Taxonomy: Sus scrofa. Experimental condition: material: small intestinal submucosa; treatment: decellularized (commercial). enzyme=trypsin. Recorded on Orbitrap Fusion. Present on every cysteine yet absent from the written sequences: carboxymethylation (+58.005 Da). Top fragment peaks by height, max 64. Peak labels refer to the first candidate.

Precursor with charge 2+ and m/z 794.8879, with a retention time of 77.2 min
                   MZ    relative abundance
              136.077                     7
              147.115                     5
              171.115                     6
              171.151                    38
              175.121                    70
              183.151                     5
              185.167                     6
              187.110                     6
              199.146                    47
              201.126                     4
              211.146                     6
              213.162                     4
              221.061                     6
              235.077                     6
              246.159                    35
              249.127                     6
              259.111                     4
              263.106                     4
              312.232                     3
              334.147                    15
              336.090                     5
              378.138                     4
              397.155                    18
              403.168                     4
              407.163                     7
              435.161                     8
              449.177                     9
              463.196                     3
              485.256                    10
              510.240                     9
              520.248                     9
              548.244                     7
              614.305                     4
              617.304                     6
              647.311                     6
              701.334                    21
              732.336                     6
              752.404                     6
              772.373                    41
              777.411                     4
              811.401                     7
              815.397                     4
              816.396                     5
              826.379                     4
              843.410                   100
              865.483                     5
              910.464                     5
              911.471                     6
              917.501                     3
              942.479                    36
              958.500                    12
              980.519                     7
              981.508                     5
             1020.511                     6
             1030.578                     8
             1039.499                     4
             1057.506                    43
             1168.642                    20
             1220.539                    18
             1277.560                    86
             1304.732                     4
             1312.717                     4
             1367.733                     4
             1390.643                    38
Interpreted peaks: Y immonium 136.077; internal-IG 171.115; a2 171.151; y1 175.121; internal-VI-28 185.167; b2 199.146; internal-VI 213.162; internal-GM[Dioxidation] 221.061; b3 312.232; internal-IGM[Dioxidation] 334.147; internal-GM[Dioxidation]D 336.090; internal-M[Dioxidation]DV 378.138; internal-GM[Dioxidation]DV 435.161; internal-IGM[Dioxidation]D 449.177; y3 485.256; y9-18^2+ 520.248; y4 614.305; b6 647.311; y5 701.334; y6 772.373; y7-17 826.379; y7 843.410; y8 942.479; y9-18 1039.499; y9 1057.506; y10 1220.539; y11 1277.560; y12 1390.643
Interpretation: VVIGM[Dioxidation]DVAASEFYR
Estimated probability: 0.90
Formula: C70H109N17O23S
Precursor error: +0.6 ppm
Share of listed intensity explained: 72%
Bonds covered: 11 of 13
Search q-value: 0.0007
Precursor neutral mass: 1587.761 Da
Order not shown by the fragments: F12-Y13